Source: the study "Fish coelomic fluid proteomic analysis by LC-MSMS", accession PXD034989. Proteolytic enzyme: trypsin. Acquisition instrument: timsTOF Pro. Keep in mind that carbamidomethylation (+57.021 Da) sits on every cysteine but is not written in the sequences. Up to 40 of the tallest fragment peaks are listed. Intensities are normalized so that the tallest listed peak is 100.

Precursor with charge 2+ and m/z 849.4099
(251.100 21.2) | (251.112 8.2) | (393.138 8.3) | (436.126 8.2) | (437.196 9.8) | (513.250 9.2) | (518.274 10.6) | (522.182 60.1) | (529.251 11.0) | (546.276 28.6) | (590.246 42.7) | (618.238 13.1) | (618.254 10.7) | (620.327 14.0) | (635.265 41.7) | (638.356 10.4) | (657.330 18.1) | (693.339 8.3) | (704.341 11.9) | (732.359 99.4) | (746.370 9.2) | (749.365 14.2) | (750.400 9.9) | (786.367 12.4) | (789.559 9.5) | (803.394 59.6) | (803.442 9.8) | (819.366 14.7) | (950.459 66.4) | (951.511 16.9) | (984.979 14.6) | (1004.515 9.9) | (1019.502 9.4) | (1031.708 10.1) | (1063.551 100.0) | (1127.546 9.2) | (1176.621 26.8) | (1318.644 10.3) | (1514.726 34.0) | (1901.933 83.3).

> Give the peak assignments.
546.276 y4+ | 732.359 y5+ | 803.394 y6+ | 950.459 y7+ | 1063.551 y8+ | 1176.621 y9+ | 393.138 b3+ | 522.182 b4+ | 635.265 b5+ | 529.251 y4-NH3+ | 786.367 y6-NH3+ | 618.238 b5-NH3+ | 251.100 a2+ | 518.274 int LFAW

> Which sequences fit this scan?
DYNELLFAWQGWR
Conf.: 0.99

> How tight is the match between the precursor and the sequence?
Since the calculated m/z is 849.4072, the error works out to +3.2 ppm.

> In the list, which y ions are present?
y4, y5, y6, y7, y8 and y9.